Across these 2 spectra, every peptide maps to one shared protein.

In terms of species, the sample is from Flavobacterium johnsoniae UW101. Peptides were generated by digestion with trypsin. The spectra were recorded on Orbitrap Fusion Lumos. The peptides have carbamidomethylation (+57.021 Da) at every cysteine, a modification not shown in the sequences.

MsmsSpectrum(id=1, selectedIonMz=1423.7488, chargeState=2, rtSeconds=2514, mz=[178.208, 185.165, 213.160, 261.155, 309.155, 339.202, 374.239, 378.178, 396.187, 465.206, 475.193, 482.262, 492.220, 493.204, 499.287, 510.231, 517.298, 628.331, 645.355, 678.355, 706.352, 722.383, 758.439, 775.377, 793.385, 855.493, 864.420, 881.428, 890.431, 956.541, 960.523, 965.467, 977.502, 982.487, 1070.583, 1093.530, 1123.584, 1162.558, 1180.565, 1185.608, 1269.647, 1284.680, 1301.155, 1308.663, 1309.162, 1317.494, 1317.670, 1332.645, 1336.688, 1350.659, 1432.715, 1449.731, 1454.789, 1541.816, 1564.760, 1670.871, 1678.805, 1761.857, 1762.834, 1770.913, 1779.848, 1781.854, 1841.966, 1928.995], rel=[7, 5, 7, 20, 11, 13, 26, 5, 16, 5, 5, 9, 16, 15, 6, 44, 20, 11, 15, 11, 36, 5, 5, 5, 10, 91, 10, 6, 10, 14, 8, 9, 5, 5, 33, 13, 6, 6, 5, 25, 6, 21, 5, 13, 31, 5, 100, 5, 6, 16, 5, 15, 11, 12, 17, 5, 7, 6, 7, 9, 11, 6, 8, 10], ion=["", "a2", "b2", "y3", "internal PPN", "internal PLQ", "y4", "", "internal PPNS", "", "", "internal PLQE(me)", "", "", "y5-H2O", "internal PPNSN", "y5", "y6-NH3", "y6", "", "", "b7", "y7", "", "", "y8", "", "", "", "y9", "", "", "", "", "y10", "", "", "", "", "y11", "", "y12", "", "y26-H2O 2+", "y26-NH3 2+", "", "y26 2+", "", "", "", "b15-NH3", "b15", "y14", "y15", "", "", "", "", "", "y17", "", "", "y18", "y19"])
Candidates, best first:
* IVPPNSNPVSATQSGIVDNTPLQE(me)LGGK - 0.90

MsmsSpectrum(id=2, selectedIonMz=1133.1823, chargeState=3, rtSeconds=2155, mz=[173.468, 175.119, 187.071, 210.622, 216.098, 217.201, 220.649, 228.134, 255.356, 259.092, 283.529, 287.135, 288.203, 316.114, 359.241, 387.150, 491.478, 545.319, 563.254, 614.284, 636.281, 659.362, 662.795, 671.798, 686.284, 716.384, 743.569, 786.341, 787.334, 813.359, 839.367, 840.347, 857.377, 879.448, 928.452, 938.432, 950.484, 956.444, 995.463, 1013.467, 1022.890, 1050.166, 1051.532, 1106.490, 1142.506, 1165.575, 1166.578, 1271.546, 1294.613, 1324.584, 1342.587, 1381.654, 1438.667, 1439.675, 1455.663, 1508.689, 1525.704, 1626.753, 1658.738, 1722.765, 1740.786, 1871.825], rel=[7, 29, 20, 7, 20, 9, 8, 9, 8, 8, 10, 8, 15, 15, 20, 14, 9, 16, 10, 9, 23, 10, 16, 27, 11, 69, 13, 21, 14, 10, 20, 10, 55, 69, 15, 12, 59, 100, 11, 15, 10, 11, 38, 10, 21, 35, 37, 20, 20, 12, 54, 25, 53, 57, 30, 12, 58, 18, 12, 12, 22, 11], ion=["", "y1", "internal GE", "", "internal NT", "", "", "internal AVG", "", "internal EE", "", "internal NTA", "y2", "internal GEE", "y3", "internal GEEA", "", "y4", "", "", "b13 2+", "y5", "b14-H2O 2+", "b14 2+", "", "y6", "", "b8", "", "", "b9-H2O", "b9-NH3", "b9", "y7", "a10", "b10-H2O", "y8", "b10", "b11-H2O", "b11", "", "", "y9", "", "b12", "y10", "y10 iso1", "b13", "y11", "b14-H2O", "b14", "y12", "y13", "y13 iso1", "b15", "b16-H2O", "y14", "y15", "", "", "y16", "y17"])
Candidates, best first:
* STTGSHNTAVGEEALAMNTSGSENTAYGNWALR - 0.99

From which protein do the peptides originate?
Trimeric autotransporter adhesin (Fjoh_2050, A5FI90).

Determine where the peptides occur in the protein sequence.
IVPPNSNPVSATQSGIVDNTPLQELGGK (38-65), STTGSHNTAVGEEALAMNTSGSENTAYGNWALR (95-127).

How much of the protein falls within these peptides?
Coverage = 61/427 residues = 14%.